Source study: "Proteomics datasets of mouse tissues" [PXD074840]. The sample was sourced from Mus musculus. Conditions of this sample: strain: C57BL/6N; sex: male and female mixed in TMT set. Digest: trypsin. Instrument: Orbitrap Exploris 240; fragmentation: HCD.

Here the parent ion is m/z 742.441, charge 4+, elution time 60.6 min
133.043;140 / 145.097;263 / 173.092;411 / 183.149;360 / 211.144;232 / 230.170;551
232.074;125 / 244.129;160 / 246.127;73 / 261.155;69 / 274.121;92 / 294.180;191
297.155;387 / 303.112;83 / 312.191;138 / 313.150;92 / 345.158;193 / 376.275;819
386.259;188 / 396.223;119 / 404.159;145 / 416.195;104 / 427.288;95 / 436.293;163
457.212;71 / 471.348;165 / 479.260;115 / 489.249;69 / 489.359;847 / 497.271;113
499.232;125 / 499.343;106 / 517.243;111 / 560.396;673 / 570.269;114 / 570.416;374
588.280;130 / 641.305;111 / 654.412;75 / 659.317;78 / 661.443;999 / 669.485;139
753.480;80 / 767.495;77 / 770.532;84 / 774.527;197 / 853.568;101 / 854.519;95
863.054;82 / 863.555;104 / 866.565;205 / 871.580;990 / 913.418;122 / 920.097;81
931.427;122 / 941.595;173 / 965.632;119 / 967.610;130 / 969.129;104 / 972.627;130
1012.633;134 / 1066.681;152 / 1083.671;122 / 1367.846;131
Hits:
* TAAC[Carbamidomethyl]LAAGNTVVIK[TMT6plex]PAQVTPLTALK[TMT6plex]	0.99
PTMs: carbamidomethylation on C4, a TMT 6/10/11-plex tag on K14 and a TMT 6/10/11-plex tag on K25 | Formula: C127[13C]8H234N32[15N]2O37S | Calculated monoisotopic mass: 2965.7404 Da | Bond coverage: 17 of 24 | Protein: Cytosolic 10-formyltetrahydrofolate dehydrogenase (Aldh1l1, Q8R0Y6) | Protein's organism: Mus musculus | Neutral mass: 2965.735 Da
Peak annotations:
133.043;140 C(cam) immonium / 145.097;263 a2 / 173.092;411 b2 / 183.149;360 internal-PL-CO / 211.144;232 internal-PL / 230.170;551 intact tag
232.074;125 internal-AC[Carbamidomethyl] / 244.129;160 b3 / 246.127;73 internal-C[Carbamidomethyl]L-CO / 261.155;69 n/a / 274.121;92 internal-C[Carbamidomethyl]L / 294.180;191 internal-TPL-H2O
297.155;387 internal-PAQ / 303.112;83 internal-AAC[Carbamidomethyl] / 312.191;138 internal-TPL / 313.150;92 n/a / 345.158;193 internal-AC[Carbamidomethyl]L / 376.275;819 y1
386.259;188 n/a / 396.223;119 internal-PAQV / 404.159;145 b4 / 416.195;104 internal-AAC[Carbamidomethyl]L / 427.288;95 y6-H2O++ / 436.293;163 y6++
457.212;71 n/a / 471.348;165 y2-H2O / 479.260;115 n/a / 489.249;69 a5 / 489.359;847 y2 / 497.271;113 internal-PAQVT
499.232;125 b5-H2O / 499.343;106 n/a / 517.243;111 b5 / 560.396;673 y3 / 570.269;114 b6-H2O / 570.416;374 internal-VIK[TMT6plex]
588.280;130 b6 / 641.305;111 b7-H2O / 654.412;75 internal-K[TMT6plex]PAQ / 659.317;78 b7 / 661.443;999 y4 / 669.485;139 internal-VVIK[TMT6plex]
753.480;80 n/a / 767.495;77 n/a / 770.532;84 n/a / 774.527;197 y5 / 853.568;101 y6-H2O / 854.519;95 n/a
863.054;82 y12++ / 863.555;104 y12++ iso1 / 866.565;205 n/a / 871.580;990 y6 / 913.418;122 b10-H2O / 920.097;81 n/a
931.427;122 b10 / 941.595;173 n/a / 965.632;119 n/a / 967.610;130 n/a / 969.129;104 y14++ / 972.627;130 y7
1012.633;134 n/a / 1066.681;152 n/a / 1083.671;122 n/a / 1367.846;131 y11